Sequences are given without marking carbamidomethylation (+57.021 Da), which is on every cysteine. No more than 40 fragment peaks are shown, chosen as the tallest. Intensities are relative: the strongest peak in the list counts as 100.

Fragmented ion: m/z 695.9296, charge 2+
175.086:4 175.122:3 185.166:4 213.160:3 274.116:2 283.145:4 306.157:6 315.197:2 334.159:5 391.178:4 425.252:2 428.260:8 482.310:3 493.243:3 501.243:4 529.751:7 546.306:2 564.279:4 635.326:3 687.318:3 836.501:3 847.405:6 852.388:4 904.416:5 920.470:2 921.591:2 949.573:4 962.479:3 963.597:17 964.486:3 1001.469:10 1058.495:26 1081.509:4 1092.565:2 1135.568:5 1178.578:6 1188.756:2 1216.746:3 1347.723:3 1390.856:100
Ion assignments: 175.122 = y1, 425.252 = y4-NH3, 428.260 = b4, 482.310 = y9++, 836.501 = b8, 921.591 = a9, 949.573 = b9, 963.597 = y9, 1188.756 = a12, 1216.746 = b12, 1390.856 = precursor
Rank 1: SALRPPTILPAVR [90%]
Modifications: none
Monoisotopic mass: 1389.8456 Da
Precursor mass error: -0.7 ppm
Bond coverage: 4 of 12
Precursor neutral mass: 1389.845 Da

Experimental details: The analysed material came from Sus scrofa domesticus. Recorded for this sample: material: spermatozoa. Enzyme used for proteolysis: trypsin. Measured on TripleTOF 5600.